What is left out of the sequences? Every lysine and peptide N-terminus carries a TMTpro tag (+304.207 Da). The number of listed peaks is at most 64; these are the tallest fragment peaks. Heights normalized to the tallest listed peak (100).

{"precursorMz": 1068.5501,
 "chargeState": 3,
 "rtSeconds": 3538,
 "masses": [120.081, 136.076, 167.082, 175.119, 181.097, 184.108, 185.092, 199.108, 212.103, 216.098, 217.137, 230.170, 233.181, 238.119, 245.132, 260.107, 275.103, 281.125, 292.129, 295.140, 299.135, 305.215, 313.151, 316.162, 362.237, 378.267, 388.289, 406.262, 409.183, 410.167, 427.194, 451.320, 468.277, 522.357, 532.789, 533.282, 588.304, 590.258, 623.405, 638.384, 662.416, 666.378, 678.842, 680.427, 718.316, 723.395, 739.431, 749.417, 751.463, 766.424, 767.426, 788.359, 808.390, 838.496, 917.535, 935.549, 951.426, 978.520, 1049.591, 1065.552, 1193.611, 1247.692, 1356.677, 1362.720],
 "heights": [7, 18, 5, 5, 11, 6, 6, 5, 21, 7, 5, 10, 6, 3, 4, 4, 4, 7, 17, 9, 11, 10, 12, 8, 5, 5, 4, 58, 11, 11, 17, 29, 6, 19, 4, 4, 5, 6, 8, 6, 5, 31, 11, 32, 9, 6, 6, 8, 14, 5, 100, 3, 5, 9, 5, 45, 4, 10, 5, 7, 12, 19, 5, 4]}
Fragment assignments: {"451.320": "y1", "522.357": "y2", "623.405": "y3", "680.427": "y4", "751.463": "y5", "838.496": "y6", "935.549": "y7", "468.277": "y7 2+", "1049.591": "y8", "1247.692": "y10", "1362.720": "y11", "406.262": "b1", "666.378": "b3", "767.426": "b4", "978.520": "b6", "1065.552": "b7", "1193.611": "b8", "1356.677": "b9", "662.416": "y4-H2O", "917.535": "y7-H2O", "749.417": "b4-H2O", "378.267": "a1", "638.384": "a3", "739.431": "a4", "167.082": "internal-PS-H2O", "181.097": "internal-TP-H2O", "184.108": "internal-PN-CO", "185.092": "internal-PS", "199.108": "internal-TP", "212.103": "internal-PN", "216.098": "internal-SQ", "217.137": "internal-ML-CO", "245.132": "internal-ML", "260.107": "internal-QM", "281.125": "internal-PNS-H2O", "292.129": "internal-QY", "295.140": "internal-TPN-H2O", "299.135": "internal-PNS", "313.151": "internal-TPN", "427.194": "internal-PNSQ", "590.258": "internal-PNSQY", "718.316": "internal-PNSQYQ", "136.076": "imm Y", "305.215": "intact tag"}
What it could be:
1) TPYTPNSQYQMLLDPTNPSAGTAK, 99%
Formula: C129[13C]14H225N31[15N]4O45S
Calculated monoisotopic mass: 3202.6466 Da
Mass error: -5.6 ppm
Species: Homo sapiens
Observed mass: 3202.628 Da

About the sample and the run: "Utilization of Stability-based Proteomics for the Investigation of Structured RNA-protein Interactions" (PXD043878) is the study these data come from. Material from Homo sapiens was analysed. Digest: trypsin. For these measurements the instrument was Orbitrap Exploris 480 and fragmentation was done by HCD.